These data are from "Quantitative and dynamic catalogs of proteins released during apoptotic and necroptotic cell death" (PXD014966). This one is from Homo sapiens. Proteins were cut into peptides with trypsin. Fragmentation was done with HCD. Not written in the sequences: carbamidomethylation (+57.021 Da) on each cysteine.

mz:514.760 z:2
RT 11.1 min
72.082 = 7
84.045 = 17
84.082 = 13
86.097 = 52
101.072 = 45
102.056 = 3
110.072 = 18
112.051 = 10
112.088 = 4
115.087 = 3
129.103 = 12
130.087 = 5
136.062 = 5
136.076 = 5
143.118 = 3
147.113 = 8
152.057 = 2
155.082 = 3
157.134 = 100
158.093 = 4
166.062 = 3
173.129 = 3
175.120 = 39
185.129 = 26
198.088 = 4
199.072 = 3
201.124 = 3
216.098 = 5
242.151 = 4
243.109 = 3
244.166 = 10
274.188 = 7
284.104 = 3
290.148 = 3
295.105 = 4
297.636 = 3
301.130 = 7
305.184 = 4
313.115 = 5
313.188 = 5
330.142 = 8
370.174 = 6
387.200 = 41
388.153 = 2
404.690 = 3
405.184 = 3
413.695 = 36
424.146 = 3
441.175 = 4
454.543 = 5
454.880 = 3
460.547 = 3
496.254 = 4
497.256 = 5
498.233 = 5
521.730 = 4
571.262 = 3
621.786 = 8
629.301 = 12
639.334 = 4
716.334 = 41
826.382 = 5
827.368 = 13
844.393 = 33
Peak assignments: 175.120 y1 +R, 290.148 y2 +D, 387.200 y3 +P, 629.301 y5 +NQ, 716.334 y6 +S, 844.393 y7 +Q, 185.129 b2 +AI, 313.188 b3 +Q, 158.093 y1-NH3, 370.174 y3-NH3, 498.233 y4-NH3, 826.382 y7-H2O, 827.368 y7-NH3, 413.695 y7-H2O(2+), 496.254 b5-H2O, 157.134 a2, 198.088 int QS-H2O, 216.098 int QS, 242.151 int IQ, 243.109 int NQ, 330.142 int QSN, 84.045 immonium Q-NH3, 86.097 immonium L/I, 101.072 immonium Q, 112.088 immonium R-NH3
Candidate: AIQSNQPDR
P(correct): 0.99
Mods: none | Formula: C41H69N15O16 | Theoretical neutral mass: 1027.5047 Da | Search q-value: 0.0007 | Taxon: Homo sapiens | Precursor neutral mass: 1027.505 Da